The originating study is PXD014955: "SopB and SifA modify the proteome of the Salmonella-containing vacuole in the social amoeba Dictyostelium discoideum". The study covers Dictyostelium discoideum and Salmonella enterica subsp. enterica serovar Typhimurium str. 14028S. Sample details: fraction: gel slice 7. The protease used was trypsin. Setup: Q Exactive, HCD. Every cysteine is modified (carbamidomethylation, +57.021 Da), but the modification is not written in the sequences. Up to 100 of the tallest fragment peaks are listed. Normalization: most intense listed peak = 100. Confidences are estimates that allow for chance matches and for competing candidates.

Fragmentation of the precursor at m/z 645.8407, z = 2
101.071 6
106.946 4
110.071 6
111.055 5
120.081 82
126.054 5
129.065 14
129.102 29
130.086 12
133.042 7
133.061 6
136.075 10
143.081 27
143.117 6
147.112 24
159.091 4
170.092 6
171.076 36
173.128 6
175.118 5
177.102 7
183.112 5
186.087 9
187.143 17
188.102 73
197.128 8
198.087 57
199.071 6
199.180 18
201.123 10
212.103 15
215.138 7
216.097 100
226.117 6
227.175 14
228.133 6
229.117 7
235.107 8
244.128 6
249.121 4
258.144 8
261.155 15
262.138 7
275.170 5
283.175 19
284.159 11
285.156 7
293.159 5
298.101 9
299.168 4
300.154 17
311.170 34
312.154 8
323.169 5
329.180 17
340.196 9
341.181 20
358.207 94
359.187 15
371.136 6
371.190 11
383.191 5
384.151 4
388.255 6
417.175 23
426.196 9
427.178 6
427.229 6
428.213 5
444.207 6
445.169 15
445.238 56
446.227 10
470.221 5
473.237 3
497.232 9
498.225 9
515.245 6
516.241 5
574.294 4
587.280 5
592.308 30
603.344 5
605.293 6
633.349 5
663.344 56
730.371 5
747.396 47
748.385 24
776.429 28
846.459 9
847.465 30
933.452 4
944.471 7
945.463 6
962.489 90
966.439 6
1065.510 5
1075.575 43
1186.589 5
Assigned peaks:
  147.11 y1 +K
  261.16 y2 +N
  358.21 y3 +P
  445.24 y4 +S
  592.31 y5 +F
  663.34 y6 +A
  776.43 y7 +L
  847.47 y8 +A
  962.49 y9 +N(deam)
  1075.58 y10 +I
  216.10 b2 +NT
  329.18 b3 +I
  444.21 b4 +N(deam)
  515.25 b5 +A
  129.10 y1-18
  130.09 y1-17
  244.13 y2-17
  340.20 y3-18
  341.18 y3-17
  427.23 y4-18
  428.21 y4-17
  574.29 y5-18
  323.17 y6-18^2
  945.46 y9-17
  473.24 y9-17^2
  198.09 b2-18
  199.07 b2-17
  311.17 b3-18
  312.15 b3-17
  426.20 b4-18
  427.18 b4-17
  497.23 b5-18
  188.10 a2
  187.14 internal-TI-28
  197.13 internal-TI-18
  201.12 internal-IN(deam)-28
  212.10 internal-PN
  215.14 internal-TI
  229.12 internal-IN(deam)
  235.11 internal-FS
  300.15 internal-IN(deam)A
  371.19 internal-N(deam)ALA
  120.08 imm(F)
Best hit: NTIN(deam)ALAFSPNK - 0.99
Modifications: deamidation on N4
Chemical formula: C57H91N15O19
Calculated monoisotopic mass: 1289.6616 Da
Cleavages seen: 10 of 11
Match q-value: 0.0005
Source protein: Small ribosomal subunit protein RACK1 (gpbB, P46800)
Protein positions: 240-251
Protein's organism: Dictyostelium discoideum